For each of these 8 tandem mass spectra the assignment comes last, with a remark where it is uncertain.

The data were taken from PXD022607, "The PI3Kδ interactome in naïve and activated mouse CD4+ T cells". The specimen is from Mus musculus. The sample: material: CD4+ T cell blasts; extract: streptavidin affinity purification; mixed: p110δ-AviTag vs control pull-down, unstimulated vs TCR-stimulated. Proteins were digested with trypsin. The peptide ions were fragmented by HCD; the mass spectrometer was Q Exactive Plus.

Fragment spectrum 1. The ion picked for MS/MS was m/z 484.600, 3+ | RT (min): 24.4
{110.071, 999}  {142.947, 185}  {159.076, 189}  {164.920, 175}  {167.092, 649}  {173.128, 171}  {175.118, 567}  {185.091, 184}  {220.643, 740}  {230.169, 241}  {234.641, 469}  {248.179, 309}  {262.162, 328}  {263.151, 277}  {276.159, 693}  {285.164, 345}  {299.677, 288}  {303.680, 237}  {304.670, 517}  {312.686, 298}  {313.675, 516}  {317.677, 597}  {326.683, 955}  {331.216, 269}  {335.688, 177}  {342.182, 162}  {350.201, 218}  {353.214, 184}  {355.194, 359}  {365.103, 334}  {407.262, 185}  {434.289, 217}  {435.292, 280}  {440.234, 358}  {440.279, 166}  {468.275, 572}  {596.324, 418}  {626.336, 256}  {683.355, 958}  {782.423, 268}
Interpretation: [TMT6plex]-THTTVSGVAH[Carbamidomethyl]R [75%]; or anything else [25%]
Fragment annotation: H immonium at 110.071, y(1) at 175.118, intact tag at 230.169, b(2)++ at 234.641, b(3)-H2O++ at 276.159, b(3)++ at 285.164, b(4)-H2O++ at 326.683, b(1) at 331.216, b(4)++ at 335.688, y(6)++ at 342.182, y(3) at 440.234, a(2) at 440.279, b(2) at 468.275, y(5) at 596.324, y(6) at 683.355, y(7) at 782.423

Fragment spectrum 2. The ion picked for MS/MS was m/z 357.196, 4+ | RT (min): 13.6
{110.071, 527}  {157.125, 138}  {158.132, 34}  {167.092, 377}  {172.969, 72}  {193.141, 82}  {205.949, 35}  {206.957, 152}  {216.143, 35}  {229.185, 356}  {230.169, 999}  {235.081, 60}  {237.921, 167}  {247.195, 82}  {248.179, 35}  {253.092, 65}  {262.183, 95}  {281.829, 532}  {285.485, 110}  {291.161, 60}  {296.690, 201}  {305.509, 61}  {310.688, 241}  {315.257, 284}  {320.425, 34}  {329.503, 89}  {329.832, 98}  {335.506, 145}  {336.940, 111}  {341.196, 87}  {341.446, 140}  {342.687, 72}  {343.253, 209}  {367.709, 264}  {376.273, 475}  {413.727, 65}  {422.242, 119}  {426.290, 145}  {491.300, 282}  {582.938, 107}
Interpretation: [TMT6plex]-IM[Oxidation]H[Carbamidomethyl]NHDK[TMT6plex] [30%]; or [TMT6plex]-IM[Oxidation]HNH[Carbamidomethyl]DK[TMT6plex] [15%]; or anything else [55%]
The fragments leave the site open.
Fragment annotation, assuming the first: H immonium at 110.071, intact tag at 230.169, a(1) at 315.257, p-CH4SO++++ at 341.196, p-CH4SO++++ M+1 at 341.446, b(3)++ at 342.687, b(1) at 343.253, y(1) at 376.273, b(2)-CH4SO at 426.290, y(2) at 491.300

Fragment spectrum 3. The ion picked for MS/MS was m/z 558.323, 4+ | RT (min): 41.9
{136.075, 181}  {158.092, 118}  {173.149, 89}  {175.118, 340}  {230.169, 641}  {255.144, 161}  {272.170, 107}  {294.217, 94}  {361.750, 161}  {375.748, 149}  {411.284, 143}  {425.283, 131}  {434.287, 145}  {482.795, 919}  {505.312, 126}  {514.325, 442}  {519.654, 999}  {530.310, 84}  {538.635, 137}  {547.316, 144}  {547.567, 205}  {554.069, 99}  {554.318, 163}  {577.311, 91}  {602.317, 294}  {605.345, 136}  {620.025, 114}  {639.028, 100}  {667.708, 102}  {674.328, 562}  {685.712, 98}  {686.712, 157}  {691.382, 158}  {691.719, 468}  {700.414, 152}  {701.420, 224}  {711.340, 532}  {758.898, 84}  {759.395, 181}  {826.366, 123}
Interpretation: [TMT6plex]-SNQN[Deamidated]GK[TMT6plex]DLK[TMT6plex]PSTPR [50%]; or anything else [50%]
Fragment annotation: y(1)-NH3 at 158.092, y(1) at 175.118, intact tag at 230.169, y(2)-NH3 at 255.144, y(2) at 272.170, y(7)++ at 514.325, y(10)+++ at 519.654, N[Deamidated]GK[TMT6plex] internal at 530.310, p-NH3++++ at 554.069, p-NH3++++ M+1 at 554.318, b(7)++ at 602.317, b(11)+++ at 620.025, b(4) at 674.328

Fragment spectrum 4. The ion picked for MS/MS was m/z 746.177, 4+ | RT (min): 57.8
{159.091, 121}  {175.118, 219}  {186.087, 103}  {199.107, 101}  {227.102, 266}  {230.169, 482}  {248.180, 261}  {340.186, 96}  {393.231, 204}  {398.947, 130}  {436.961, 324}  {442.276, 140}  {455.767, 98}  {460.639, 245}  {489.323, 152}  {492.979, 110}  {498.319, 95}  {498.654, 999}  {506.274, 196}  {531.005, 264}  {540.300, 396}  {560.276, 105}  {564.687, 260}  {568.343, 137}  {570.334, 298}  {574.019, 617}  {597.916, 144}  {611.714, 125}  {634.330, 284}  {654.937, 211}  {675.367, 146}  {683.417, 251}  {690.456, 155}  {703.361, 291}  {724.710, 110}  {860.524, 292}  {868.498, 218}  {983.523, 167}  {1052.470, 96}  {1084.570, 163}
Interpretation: [TMT6plex]-K[TMT6plex]K[TMT6plex]IHNANPELTDGQIQAM[Oxidation]LR with an M+1 precursor [98%]
Modifications: a TMT 6/10/11-plex tag on the N-terminus, a TMT 6/10/11-plex tag on K1, a TMT 6/10/11-plex tag on K2 and oxidation on M18
Stretches of unproven order: K1-H4, T11-I15, A17-L19
Fragment annotation: y(1) at 175.118, NA internal at 186.087, PE-CO internal at 199.107, PE internal at 227.102, intact tag at 230.169, PEL internal at 340.186, b(4)+++ at 398.947, b(5)+++ at 436.961, y(4)-CH4SO at 442.276, b(6)+++ at 460.639, b(7)+++ at 498.654, y(4) at 506.274, b(8)+++ at 531.005, y(5)-CH4SO at 570.334, b(9)+++ at 574.019, b(4)++ at 597.916, b(10)+++ at 611.714, y(5) at 634.330, b(5)++ at 654.937, y(6)-CH4SO at 683.417, b(6)++ at 690.456, b(9)++ at 860.524, y(8)-CH4SO at 868.498, y(9)-CH4SO at 983.523, y(10)-CH4SO at 1084.570

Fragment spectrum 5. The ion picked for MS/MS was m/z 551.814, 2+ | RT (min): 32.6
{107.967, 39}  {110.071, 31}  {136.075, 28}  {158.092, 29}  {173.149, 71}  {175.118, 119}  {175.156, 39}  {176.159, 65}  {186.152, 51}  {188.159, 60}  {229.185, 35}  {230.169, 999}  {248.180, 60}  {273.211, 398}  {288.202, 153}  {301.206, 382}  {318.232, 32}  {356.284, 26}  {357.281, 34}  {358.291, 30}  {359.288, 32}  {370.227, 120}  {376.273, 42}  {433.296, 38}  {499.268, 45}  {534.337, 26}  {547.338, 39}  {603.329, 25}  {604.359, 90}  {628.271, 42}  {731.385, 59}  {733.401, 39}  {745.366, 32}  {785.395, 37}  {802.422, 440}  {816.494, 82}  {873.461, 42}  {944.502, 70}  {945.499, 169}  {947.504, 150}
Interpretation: [TMT6plex]-AS[Dehydrated]EGGGGK[TMT6plex] [90%]
Modifications: a TMT 6/10/11-plex tag on the N-terminus, dehydration on S2 and a TMT 6/10/11-plex tag on K8
Stretches of unproven order: none
Fragment annotation: intact tag at 230.169, a(1) at 273.211, b(1) at 301.206, b(2) at 370.227, y(1) at 376.273, y(2) at 433.296, b(3) at 499.268, y(4) at 547.338, y(5) at 604.359, y(6) at 733.401, y(7)-NH3 at 785.395, y(7) at 802.422

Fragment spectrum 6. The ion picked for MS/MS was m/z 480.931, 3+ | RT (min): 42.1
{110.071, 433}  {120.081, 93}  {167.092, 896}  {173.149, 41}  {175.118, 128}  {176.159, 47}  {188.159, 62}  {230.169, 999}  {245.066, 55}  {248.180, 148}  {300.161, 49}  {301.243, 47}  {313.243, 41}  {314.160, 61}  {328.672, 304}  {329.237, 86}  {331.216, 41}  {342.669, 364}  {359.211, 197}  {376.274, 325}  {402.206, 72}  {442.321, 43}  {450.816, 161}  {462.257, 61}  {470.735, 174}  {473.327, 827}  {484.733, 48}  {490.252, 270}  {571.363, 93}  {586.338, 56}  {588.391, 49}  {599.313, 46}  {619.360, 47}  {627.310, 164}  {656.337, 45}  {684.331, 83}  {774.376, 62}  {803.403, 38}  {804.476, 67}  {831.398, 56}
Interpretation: [TMT6plex]-EMHFH[Carbamidomethyl]PK[TMT6plex] [55%]; or [TMT6plex]-EMH[Carbamidomethyl]FHPK[TMT6plex] [15%]; or anything else [30%]
The fragments leave the site open.
Fragment annotation, assuming the first: H immonium at 110.071, F immonium at 120.081, intact tag at 230.169, b(3)++ at 314.160, a(1) at 331.216, b(1) at 359.211, y(1) at 376.274, a(2) at 462.257, y(2) at 473.327, b(5)++ at 484.733, b(2) at 490.252, a(3) at 599.313, b(3) at 627.310, b(4) at 774.376

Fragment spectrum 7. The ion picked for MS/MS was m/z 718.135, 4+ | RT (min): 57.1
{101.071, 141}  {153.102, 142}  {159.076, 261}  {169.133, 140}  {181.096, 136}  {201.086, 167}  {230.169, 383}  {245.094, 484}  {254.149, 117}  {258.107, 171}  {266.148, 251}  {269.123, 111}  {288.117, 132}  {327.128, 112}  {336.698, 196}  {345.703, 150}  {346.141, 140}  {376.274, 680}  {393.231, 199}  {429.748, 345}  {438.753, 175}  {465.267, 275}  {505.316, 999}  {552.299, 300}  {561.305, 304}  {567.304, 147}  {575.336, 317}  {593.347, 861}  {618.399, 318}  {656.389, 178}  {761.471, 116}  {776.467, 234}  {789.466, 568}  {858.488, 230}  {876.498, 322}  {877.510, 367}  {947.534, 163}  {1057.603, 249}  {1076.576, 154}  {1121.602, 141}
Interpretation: [TMT6plex]-TRAVTC[Carbamidomethyl]K[TMT6plex]STAEQEAEELEK[TMT6plex] with an M+2 precursor [40%]; or [TMT6plex]-TRAVTC[Carbamidomethyl]K[TMT6plex]STAEQ[Deamidated]EAEELEK[TMT6plex] with an M+1 precursor [25%]; or anything else [35%]
The extra dalton could be deamidation or an isotope peak.
Fragment annotation, assuming the first: Q immonium at 101.071, y(1) at 376.274, y(5)-H2O++ at 429.748, y(5)++ at 438.753, y(6)-H2O++ at 465.267, y(2) at 505.316, y(3) at 618.399, y(5)-H2O at 858.488, y(5) at 876.498, y(6) at 947.534, y(7) at 1076.576

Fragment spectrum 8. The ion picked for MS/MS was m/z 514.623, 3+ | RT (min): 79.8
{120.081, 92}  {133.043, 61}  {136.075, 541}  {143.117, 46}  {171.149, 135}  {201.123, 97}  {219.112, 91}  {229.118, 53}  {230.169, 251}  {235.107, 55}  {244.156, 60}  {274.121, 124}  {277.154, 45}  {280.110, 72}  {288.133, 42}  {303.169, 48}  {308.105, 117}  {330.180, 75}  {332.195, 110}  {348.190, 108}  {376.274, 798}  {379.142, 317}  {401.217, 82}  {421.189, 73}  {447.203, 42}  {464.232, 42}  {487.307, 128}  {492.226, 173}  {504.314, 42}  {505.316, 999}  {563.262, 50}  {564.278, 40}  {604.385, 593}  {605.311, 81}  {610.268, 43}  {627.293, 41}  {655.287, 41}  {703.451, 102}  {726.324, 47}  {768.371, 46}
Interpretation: LC[Carbamidomethyl]FALYAVVEK[TMT6plex] [99%]
Modifications: carbamidomethylation on C2 and a TMT 6/10/11-plex tag on K11
Stretches of unproven order: L1-C2
Fragment annotation: F immonium at 120.081, C(cam) immonium at 133.043, Y immonium at 136.075, VE-CO internal at 201.123, FA internal at 219.112, VE internal at 229.118, intact tag at 230.169, YA internal at 235.107, y(2)-H2O++ at 244.156, b(2) at 274.121, LY internal at 277.154, C[Carbamidomethyl]F-CO internal at 280.110, C[Carbamidomethyl]F internal at 308.105, FAL internal at 332.195, ALY internal at 348.190, y(1) at 376.274, C[Carbamidomethyl]FA internal at 379.142, b(3) at 421.189, a(4) at 464.232, y(2)-H2O at 487.307, b(4) at 492.226, y(2) at 505.316, y(3) at 604.385, b(5) at 605.311, y(4) at 703.451, b(6) at 768.371